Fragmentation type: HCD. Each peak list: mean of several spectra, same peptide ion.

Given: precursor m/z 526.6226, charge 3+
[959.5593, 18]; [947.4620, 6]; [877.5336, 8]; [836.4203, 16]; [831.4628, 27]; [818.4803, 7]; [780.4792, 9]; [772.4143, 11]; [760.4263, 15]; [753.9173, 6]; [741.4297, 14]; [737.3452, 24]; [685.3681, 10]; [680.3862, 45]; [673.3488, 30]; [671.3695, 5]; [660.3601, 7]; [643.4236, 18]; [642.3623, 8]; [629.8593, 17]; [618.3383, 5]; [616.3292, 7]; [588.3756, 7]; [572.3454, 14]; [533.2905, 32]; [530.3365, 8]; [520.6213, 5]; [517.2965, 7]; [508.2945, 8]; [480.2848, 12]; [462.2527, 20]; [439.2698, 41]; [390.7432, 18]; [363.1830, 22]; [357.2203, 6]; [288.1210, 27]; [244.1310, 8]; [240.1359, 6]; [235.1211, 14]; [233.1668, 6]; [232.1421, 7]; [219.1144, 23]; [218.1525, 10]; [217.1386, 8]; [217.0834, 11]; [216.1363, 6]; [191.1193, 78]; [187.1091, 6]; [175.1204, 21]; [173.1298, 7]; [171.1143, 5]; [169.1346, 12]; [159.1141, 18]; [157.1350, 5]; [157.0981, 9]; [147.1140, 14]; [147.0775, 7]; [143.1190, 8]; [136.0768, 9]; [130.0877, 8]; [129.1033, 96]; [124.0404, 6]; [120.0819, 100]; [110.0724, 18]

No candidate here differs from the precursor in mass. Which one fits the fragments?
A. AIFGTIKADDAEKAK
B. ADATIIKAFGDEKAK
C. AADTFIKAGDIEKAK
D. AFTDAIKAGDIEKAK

AFTDAIKAGDIEKAK, listed as D.

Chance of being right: 0.99
Annotation: immonium F (120.0819), y1-H2O (129.1033), y1-NH3 (130.0877), y1 (147.1140), a2 (191.1193), y2 (218.1525), b2 (219.1144), internal TDA (288.1210), y9(2+) (480.2848), p-H2O(3+) (520.6213), y11(2+) (572.3454), y5 (588.3756), y12(2+) (629.8593), y13(2+) (680.3862), y14(2+) (753.9173), y7 (760.4263), y8 (831.4628), y9 (959.5593)